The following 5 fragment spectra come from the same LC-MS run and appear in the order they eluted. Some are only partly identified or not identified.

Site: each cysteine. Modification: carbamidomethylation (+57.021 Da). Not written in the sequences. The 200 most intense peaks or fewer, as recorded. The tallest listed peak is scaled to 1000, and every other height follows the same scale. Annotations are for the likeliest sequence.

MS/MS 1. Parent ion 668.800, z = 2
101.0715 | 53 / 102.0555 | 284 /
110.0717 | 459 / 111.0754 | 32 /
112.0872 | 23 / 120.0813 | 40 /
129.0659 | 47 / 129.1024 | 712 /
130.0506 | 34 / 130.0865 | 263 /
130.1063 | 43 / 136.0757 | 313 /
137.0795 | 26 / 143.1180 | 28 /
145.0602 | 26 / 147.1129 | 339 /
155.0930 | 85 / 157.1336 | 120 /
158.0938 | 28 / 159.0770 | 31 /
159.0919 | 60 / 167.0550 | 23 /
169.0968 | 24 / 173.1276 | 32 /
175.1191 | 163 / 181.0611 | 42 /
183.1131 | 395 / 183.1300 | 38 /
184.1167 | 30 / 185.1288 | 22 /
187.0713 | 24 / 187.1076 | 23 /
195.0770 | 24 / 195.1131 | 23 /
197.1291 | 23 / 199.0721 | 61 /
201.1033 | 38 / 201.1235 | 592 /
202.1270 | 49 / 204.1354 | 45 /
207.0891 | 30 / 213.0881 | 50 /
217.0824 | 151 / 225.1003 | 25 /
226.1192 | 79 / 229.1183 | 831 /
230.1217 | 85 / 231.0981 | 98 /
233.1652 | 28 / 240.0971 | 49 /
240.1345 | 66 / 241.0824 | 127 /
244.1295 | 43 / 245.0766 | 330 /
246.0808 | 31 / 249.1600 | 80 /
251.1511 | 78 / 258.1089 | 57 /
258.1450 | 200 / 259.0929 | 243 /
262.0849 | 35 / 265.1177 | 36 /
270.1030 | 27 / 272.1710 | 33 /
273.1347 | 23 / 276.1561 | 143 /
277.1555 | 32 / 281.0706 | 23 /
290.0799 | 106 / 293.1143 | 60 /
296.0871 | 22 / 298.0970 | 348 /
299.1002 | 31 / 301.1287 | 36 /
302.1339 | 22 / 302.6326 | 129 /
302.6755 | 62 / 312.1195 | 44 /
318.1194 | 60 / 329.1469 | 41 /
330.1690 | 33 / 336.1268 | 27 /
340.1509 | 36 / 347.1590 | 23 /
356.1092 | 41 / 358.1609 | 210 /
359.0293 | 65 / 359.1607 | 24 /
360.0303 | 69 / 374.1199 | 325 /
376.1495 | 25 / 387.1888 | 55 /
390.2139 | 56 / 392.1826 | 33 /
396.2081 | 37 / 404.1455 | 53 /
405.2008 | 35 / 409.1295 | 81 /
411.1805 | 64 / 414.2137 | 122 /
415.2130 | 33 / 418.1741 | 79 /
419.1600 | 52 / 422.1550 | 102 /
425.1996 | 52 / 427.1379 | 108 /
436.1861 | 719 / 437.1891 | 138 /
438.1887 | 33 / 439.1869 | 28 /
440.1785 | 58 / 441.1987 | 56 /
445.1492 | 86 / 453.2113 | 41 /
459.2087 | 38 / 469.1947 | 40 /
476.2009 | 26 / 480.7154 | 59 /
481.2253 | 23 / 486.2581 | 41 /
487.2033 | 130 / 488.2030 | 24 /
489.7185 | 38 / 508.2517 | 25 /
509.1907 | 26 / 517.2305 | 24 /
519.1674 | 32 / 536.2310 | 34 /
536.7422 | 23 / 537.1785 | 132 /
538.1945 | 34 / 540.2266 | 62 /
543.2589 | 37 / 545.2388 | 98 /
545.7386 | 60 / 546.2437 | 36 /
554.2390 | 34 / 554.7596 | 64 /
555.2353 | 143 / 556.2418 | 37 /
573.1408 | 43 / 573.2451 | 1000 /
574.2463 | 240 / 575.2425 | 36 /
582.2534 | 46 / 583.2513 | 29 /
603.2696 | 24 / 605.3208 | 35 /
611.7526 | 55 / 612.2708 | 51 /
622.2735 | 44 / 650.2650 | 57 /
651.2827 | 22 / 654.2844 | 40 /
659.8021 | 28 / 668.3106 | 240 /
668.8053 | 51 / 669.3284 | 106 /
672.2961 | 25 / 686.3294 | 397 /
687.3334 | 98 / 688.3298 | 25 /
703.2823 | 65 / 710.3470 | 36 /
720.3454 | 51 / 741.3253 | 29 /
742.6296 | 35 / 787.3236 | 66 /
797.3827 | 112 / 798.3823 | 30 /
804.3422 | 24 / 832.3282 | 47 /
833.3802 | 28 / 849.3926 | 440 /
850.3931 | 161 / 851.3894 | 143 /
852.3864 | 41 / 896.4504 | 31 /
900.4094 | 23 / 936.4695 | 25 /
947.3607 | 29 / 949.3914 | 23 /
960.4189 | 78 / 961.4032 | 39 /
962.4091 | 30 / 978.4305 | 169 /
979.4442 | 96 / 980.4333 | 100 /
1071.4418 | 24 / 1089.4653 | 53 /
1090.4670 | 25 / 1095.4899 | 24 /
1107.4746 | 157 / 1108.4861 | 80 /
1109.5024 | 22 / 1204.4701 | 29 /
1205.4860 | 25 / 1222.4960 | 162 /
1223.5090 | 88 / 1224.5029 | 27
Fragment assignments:
- 573.25: y4
- 229.12: b2
- 436.19: y3
- 129.10: y1-18
- 201.12: a2
- 110.07: imm. H
- 849.39: y6
- 686.33: y5
- 298.10: internal HC
- 147.11: y1
- 245.08: internal DE
- 374.12: internal DEE
- 136.08: imm. Y
- 102.06: imm. E
- 130.09: y1-17
- 259.09: internal EE
- 574.25: internal YIHC
- 358.16: b3
- 258.15: y2-18
- 978.43: y7
- 1222.50: y9
- 850.39: y6 13C
- 1107.47: y8
- 217.08: internal DE-28
- 276.16: y2
- 555.24: y4-18
- 851.39: y6 13C2
- 437.19: y3 13C
- 537.18: internal DEEY
- 487.20: b4
- 241.08: internal EE-18
- 414.21: internal YIH
- 427.14: internal HCE
- 290.08: internal CE
- 422.16: internal EEY
- 231.10: internal EE-28
- 687.33: y5 13C
- 545.24: y8-18^2
- 1223.51: y9 13C
- 230.12: b2 13C
- 409.13: internal HCE-18
- 1108.49: y8 13C
- 249.16: internal YI-28
- 418.17: y3-18
- 251.15: internal IH
- 960.42: y7-18
- 411.18: internal IHC
- 540.23: internal IHCE
- 545.74: y8-18^2 13C
- 293.11: internal EY
- 480.72: y7-18^2
- 650.27: b5
- 611.75: y9^2
- 404.15: internal EEY-18
- 1089.47: y8-18
- 425.20: y6^2
- 419.16: y3-17
- 202.13: a2 13C
- 622.27: a5
- 130.11: y1-18 13C
- 356.11: internal DEE-18
- 852.39: y6 13C3
- 469.19: b4-18
- 961.40: y7-17
- 459.21: a4
- 489.72: y7^2
- 543.26: internal EYIH
- 556.24: y4-18 13C
- 265.12: internal EY-28
- 546.24: y8-18^2 13C2
- 340.15: b3-18
- 262.08: internal CE-28
- 554.24: y8^2
- 438.19: y3 13C2
- 330.17: a3
- 415.21: internal YIH 13C
- 111.08: imm. H 13C
- 277.16: internal YI
- 299.10: internal HC 13C
- 246.08: internal DE 13C
- 962.41: y7-17 13C
- 270.10: internal HC-28
- 1224.50: y9 13C2
- 137.08: imm. Y 13C
- 1090.47: y8-18 13C
- 488.20: b4 13C
- 359.16: b3 13C
- 900.41: b7
Shortlist:
#1 LDEEYIHCEK isolated at M+1: 0.99

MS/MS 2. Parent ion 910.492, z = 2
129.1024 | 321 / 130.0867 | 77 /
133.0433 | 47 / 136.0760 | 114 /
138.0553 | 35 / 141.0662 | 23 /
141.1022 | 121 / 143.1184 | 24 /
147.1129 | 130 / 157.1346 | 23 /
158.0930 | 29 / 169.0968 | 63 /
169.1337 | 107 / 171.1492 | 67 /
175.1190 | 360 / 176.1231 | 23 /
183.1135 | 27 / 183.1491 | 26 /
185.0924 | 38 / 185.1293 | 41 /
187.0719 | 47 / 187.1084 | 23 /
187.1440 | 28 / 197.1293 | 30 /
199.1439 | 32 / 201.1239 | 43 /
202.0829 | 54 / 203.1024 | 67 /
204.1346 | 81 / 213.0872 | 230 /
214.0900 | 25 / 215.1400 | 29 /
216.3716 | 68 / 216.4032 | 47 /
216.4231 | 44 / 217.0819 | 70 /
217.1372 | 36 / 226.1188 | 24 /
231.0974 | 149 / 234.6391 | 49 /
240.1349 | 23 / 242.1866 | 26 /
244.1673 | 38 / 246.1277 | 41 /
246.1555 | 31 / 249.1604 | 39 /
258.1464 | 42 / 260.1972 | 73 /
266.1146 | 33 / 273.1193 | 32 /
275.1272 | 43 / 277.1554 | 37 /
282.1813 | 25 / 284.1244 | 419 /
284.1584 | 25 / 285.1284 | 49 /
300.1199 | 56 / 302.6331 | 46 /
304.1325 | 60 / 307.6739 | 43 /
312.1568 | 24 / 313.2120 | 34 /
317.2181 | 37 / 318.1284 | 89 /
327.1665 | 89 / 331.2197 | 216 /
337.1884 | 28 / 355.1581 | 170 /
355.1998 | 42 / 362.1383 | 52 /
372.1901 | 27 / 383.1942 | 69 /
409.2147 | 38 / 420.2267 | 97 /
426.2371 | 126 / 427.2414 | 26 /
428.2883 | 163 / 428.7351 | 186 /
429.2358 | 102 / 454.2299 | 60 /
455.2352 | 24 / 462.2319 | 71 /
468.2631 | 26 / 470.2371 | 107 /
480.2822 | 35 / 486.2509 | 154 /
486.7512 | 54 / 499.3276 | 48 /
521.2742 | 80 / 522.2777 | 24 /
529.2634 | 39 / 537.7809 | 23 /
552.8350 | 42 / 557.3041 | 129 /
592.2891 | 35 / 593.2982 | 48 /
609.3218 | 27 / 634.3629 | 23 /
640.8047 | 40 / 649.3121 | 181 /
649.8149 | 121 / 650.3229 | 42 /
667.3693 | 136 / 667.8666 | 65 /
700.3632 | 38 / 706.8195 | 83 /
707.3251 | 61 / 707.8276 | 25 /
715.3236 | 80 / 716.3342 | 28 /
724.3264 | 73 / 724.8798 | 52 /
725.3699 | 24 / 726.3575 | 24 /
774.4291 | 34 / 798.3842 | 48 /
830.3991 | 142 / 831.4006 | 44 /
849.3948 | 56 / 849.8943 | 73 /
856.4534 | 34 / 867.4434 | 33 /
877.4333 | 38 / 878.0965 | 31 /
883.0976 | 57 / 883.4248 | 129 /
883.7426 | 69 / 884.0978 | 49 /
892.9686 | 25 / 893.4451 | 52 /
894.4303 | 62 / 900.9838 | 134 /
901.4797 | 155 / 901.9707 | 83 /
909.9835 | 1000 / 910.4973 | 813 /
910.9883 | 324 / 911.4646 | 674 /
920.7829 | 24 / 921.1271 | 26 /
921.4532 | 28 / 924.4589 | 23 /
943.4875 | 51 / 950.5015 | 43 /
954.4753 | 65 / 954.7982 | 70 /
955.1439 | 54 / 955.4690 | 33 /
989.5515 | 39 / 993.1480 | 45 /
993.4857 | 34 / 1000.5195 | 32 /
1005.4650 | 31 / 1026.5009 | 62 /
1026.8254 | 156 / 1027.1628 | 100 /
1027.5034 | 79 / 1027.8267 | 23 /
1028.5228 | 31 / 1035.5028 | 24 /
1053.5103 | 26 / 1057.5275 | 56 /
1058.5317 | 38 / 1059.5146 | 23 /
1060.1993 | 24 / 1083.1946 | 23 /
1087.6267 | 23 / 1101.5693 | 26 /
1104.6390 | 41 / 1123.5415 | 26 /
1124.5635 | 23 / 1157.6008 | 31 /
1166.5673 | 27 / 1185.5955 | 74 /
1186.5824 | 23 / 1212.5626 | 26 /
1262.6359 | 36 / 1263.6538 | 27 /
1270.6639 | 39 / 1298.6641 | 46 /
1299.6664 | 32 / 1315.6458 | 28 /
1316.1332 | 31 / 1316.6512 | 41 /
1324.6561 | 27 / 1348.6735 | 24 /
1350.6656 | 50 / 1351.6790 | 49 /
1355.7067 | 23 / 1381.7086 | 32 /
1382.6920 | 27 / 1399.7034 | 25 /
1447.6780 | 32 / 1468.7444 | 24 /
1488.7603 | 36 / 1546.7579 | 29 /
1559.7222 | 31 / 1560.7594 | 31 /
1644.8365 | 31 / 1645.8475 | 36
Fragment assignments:
- 909.98: parent^2
- 175.12: y1
- 331.22: y2
- 901.48: parent-18^2 13C
- 486.25: b4
- 667.37: y11^2
- 900.98: parent-18^2
- 715.32: b6
- 667.87: y11^2 13C
- 724.88: y12^2
- 552.84: y9^2
- 1104.64: y9
- 1488.76: b13
- 1645.85: b14 13C
- 313.21: y2-18
- 774.43: y6-17
- 1028.52: b9
- 1644.84: b14
- 1157.60: b10-18
- 1560.76: y13-17
- 158.09: y1-17
- 242.19: b2
- 1355.71: b12-18
- 176.12: y1 13C
- 1087.63: y9-17
Shortlist:
#1 KIEDNDTLVFVVDRR isolated at M+1: 0.50

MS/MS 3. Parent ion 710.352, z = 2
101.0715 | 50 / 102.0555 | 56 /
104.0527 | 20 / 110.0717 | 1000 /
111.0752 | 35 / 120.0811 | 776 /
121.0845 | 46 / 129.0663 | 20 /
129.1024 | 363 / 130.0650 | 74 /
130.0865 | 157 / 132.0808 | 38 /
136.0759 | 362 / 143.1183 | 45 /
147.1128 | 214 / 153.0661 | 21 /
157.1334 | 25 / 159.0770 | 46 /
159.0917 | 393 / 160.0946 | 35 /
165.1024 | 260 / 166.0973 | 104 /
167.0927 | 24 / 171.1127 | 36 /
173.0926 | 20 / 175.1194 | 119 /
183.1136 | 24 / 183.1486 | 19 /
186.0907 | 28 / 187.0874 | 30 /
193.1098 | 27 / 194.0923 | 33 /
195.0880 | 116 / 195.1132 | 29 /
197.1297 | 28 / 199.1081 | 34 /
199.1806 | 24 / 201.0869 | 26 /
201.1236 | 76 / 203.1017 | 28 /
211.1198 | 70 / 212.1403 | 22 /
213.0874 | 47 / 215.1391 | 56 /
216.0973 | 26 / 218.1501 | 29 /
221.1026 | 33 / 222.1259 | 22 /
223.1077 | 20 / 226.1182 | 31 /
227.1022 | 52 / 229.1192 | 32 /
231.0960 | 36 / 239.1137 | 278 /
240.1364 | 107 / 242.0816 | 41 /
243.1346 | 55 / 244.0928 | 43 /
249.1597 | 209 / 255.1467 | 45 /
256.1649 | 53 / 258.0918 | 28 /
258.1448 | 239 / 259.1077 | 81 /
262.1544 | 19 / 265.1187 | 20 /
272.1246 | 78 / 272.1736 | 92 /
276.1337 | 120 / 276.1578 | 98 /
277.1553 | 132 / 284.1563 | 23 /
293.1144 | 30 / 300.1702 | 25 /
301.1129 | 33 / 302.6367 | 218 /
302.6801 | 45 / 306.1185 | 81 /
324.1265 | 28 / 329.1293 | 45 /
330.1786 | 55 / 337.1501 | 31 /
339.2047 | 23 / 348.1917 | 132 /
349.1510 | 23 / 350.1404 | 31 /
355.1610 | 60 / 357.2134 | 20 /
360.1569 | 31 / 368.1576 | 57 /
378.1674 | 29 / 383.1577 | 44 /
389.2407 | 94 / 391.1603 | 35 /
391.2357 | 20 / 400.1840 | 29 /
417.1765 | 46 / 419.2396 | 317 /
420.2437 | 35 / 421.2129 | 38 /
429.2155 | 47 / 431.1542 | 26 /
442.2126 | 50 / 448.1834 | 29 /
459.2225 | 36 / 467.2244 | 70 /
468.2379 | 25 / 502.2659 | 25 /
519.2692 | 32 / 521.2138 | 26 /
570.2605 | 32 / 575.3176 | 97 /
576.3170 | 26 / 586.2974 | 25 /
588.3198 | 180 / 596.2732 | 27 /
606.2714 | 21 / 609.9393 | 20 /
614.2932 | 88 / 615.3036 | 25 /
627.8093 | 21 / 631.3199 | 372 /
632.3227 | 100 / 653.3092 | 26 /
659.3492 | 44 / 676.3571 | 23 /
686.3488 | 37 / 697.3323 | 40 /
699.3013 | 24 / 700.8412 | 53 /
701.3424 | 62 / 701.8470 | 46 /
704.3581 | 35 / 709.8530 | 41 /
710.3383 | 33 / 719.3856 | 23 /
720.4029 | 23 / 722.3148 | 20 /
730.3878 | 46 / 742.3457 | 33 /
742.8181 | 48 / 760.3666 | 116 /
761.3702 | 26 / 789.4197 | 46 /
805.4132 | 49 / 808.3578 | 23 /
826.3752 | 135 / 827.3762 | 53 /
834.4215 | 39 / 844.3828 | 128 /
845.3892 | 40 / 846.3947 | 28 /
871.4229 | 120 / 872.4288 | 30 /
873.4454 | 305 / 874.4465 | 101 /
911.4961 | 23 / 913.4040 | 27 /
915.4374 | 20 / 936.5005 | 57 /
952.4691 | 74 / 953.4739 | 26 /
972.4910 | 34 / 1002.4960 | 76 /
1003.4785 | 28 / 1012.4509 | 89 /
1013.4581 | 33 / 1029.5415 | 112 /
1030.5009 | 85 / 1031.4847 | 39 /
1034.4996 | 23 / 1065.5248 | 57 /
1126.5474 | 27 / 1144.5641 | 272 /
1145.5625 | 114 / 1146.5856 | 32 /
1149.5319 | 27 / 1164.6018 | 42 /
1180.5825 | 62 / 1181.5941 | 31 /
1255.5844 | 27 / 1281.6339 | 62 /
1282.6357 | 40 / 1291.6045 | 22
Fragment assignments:
- 110.07: imm. H
- 120.08: imm. F
- 159.09: imm. W
- 129.10: y1-18
- 239.11: b2
- 258.14: y2-18
- 147.11: y1
- 130.09: y1-17
- 826.38: b7-18
- 348.19: internal VFT
- 844.38: b7
- 276.16: y2
- 575.32: y4
- 389.24: y3
- 272.17: internal WL-28
- 1012.45: b8-18
- 614.29: b5
- 201.12: internal EV-28
- 952.47: y7
- 467.22: b4
- 211.12: a2
- 1281.63: y10
- 1180.58: y9
- 701.34: parent-17^2
- 368.16: b3
- 102.06: imm. E
- 215.14: internal LE-28
- 330.18: internal VFT-18
- 243.13: internal LE
- 700.84: parent-18^2
- 827.38: b7-18 13C
- 805.41: y6
- 429.22: internal EWL
- 213.09: internal TE-18
- 121.08: imm. F 13C
- 701.85: parent-17^2 13C
- 417.18: internal TEW
- 709.85: parent^2
- 1282.64: y10 13C
- 845.39: b7 13C
- 697.33: b6-18
- 686.35: y5-18
- 231.10: internal TE
- 111.08: imm. H 13C
- 160.09: imm. W 13C
- 704.36: y5
- 221.10: b2-18
- 1013.46: b8-18 13C
- 229.12: internal EV
- 350.14: b3-18
- 360.16: internal FTE-18
- 1181.59: y9 13C
- 378.17: internal FTE
- 846.39: b7 13C2
- 203.10: internal TE-28
- 596.27: b5-18
- 953.47: y7 13C
- 576.32: y4 13C
- 586.30: a5
- 300.17: internal WL
Shortlist:
#1 HTEVFTEWLEK isolated at M+1: 0.99

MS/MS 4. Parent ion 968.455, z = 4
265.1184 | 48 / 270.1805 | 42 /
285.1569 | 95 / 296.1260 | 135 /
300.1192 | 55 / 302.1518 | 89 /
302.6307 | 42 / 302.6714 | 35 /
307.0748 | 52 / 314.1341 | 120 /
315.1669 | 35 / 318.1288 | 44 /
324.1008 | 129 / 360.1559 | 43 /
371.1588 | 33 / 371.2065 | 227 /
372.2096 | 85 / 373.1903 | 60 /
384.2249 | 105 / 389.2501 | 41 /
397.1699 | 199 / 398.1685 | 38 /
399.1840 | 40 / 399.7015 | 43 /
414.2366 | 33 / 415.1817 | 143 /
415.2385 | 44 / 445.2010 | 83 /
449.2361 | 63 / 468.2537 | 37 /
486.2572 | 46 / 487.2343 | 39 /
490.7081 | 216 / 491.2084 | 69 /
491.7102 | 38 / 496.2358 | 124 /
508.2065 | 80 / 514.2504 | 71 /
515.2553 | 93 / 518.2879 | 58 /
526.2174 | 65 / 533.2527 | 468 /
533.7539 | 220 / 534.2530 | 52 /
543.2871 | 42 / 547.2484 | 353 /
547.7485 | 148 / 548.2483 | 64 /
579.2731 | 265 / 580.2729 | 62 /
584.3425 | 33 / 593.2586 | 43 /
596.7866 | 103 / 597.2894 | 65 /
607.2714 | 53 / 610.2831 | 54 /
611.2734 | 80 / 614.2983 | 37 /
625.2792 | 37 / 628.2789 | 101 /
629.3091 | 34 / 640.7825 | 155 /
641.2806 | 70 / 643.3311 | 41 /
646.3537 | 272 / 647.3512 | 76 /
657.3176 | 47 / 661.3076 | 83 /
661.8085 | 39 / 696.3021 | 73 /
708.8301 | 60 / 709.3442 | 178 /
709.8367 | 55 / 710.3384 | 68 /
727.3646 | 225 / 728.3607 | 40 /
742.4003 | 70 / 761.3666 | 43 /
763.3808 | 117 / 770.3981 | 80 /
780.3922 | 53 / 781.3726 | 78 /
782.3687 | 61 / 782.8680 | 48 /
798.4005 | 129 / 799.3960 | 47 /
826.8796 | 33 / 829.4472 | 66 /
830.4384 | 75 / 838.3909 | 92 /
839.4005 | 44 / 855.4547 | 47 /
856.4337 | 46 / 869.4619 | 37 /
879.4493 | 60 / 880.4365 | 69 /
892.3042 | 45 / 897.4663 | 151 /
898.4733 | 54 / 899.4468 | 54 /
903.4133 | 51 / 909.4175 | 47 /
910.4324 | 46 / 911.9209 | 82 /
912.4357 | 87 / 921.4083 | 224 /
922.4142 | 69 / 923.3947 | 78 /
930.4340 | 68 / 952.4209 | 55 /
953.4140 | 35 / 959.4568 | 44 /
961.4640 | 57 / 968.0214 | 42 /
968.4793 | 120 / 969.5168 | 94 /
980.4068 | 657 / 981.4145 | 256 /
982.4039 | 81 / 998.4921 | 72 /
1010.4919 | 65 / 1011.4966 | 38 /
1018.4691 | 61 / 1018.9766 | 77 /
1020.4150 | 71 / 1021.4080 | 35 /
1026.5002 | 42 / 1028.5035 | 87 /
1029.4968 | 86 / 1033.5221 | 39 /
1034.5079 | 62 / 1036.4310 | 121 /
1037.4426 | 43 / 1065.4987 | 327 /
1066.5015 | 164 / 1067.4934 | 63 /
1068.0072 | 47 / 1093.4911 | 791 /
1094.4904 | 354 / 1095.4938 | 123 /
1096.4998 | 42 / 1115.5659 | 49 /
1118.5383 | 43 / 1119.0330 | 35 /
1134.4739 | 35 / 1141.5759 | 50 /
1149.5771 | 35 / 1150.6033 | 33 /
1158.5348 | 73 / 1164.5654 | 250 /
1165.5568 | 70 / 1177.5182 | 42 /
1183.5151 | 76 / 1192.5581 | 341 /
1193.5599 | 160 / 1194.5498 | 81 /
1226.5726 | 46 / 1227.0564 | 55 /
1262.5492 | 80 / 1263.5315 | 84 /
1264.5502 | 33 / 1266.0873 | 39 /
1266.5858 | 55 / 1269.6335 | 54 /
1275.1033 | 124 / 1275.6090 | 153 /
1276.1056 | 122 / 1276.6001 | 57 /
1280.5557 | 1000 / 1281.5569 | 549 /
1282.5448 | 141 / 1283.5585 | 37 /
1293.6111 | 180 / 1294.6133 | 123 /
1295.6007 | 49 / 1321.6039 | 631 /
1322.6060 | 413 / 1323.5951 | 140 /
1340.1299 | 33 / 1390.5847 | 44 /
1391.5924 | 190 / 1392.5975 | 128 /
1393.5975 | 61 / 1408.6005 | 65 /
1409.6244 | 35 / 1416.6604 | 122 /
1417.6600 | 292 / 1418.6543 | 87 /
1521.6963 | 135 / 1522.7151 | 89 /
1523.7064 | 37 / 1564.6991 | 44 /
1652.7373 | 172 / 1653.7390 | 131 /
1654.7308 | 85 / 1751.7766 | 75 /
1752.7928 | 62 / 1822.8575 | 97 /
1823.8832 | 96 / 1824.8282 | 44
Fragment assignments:
- 1280.56: y11
- 1093.49: b9
- 980.41: b8
- 1321.60: b11
- 1281.56: y11 13C
- 1322.61: b11 13C
- 1094.49: b9 13C
- 547.25: b9^2
- 1192.56: b10
- 1065.50: y29^3
- 1417.66: b25^2
- 646.35: y6
- 579.27: b4
- 981.41: b8 13C
- 1164.57: a10
- 921.41: y8
- 490.71: b8^2
- 1391.59: y12-17
- 1293.61: a11
- 1652.74: y14
- 1193.56: b10 13C
- 640.78: y11^2
- 1275.61: y23^2 13C
- 547.75: b9^2 13C
- 415.18: internal PSET
- 1521.70: y13
- 296.13: internal EPS-18
- 1653.74: y14 13C
- 324.10: b2
- 1392.60: y12-17 13C
- 1275.10: y23^2
- 1095.49: b9 13C2
- 1294.61: a11 13C
- 1276.11: y23^2 13C2
- 1036.43: y9
- 314.13: internal EPS
- 384.22: internal VNVA
- 596.79: b10^2
- 1822.86: y16
- 285.16: internal NVA
- 515.26: internal PSETV 13C
- 302.15: internal AVM
- 1654.73: y14 13C2
- 1263.53: y11-17
- 661.31: b11^2
- 911.92: y16^2
- 1262.55: y11-18
- 923.39: b7
- 1018.98: y18^2 13C
- 647.35: y6 13C
- 1183.52: y10
- 1751.78: y15
- 696.30: y12-17^2
- 514.25: internal PSETV
- 641.28: y11^2 13C
- 922.41: y8 13C
- 491.21: b8^2 13C
- 597.29: b10^2 13C
- 1408.60: y12
- 548.25: b9^2 13C2
- 580.27: b4 13C
- 1752.79: y15 13C
- 1018.47: y18^2
- 1393.60: y12-17 13C2
- 373.19: internal MLQ
- 518.29: y4
- 1276.60: y23^2 13C3
- 961.46: y17^2
- 300.12: internal SET-18
- 1266.59: y23-18^2 13C
- 903.41: y8-18
- 1295.60: b23^2
- 909.42: b16-17^2
- 1226.57: y22^2
- 1390.58: y12-18
- 318.13: internal SET
- 415.24: internal AVML
- 360.16: internal PFD
- 1037.44: y9 13C
- 1118.54: y20^2
- 761.37: y7
- 270.18: internal GIV
- 1096.50: b9 13C3
- 389.25: y3
- 661.81: b11^2 13C
- 1266.09: y23-18^2
- 491.71: b8^2 13C2
- 614.30: internal PSCGIV
- 315.17: y6-17^2
- 1119.03: y20^2 13C
- 414.24: internal TVNV
- 826.88: y14^2
Shortlist:
#1 YCVRPSCGIVEPSETVNVAVMLQPFDCDGAEKNK isolated at M+1: 0.99

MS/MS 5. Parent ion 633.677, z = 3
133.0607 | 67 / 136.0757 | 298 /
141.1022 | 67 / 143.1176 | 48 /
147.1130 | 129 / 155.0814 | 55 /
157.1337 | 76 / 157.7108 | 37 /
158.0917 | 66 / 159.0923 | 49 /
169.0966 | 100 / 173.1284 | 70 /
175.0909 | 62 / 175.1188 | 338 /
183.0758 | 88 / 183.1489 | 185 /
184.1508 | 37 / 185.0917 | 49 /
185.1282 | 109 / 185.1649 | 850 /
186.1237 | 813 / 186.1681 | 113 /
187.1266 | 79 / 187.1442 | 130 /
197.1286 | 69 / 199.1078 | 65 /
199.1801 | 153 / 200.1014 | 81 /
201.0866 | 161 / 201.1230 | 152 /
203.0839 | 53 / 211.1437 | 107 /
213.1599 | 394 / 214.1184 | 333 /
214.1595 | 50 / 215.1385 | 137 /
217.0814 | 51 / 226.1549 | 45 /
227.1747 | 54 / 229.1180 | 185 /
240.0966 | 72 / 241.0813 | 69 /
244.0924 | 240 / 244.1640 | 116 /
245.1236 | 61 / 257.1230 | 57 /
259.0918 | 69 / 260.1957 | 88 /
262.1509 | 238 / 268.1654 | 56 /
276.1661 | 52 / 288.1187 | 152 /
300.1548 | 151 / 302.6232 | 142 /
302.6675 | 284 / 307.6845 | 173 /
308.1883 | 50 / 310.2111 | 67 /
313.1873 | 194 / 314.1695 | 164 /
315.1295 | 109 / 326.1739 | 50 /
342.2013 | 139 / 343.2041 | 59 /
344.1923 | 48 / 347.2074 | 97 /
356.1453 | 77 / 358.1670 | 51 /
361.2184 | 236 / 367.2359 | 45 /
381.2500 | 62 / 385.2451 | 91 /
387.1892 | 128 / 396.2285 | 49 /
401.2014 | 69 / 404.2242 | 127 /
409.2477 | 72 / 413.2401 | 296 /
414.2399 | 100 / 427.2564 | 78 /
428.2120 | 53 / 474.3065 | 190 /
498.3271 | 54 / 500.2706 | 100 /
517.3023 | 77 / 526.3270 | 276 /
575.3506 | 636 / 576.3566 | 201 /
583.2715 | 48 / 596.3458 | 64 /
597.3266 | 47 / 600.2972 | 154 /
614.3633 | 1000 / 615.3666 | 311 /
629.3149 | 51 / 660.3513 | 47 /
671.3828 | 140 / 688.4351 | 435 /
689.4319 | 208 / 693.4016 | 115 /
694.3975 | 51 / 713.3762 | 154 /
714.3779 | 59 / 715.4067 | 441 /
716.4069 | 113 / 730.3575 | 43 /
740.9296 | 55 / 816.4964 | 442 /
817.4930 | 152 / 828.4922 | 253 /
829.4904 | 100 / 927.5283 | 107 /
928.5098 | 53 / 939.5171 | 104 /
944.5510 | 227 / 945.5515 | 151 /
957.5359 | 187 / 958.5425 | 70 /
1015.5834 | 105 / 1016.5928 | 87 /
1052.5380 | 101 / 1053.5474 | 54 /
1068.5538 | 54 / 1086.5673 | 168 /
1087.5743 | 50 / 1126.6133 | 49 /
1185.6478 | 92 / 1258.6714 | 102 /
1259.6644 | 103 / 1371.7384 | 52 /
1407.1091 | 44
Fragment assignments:
- 614.36: y5
- 186.12: a2
- 715.41: y6
- 175.12: y1
- 214.12: b2
- 615.37: y5 13C
- 413.24: internal AIVE
- 828.49: y7
- 313.19: b3
- 957.54: y8
- 307.68: y5^2
- 1086.57: y9
- 713.38: b7
- 600.30: b6
- 288.12: internal TDA
- 300.15: internal DAI
- 342.20: internal IVE
- 387.19: internal VTDA
- 404.22: y3
- 716.41: y6 13C
- 939.52: y8-18
- 829.49: y7 13C
- 414.24: internal AIVE 13C
- 1185.65: y10
- 187.13: a2 13C
- 958.54: y8 13C
- 401.20: internal TDAI
- 158.09: y1-17
- 596.35: y5-18
- 714.38: b7 13C
- 343.20: internal IVE 13C
- 276.17: y2
- 308.19: y5^2 13C
- 1087.57: y9 13C
- 583.27: b6-17
Shortlist:
#1 NVVTDAIVEELTPIQTR isolated at M+1: 0.90

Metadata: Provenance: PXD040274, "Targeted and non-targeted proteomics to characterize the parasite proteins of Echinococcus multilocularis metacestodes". Sample from Echinococcus multilocularis. Proteins were proteolysed with trypsin. The experiment used HCD for fragmentation.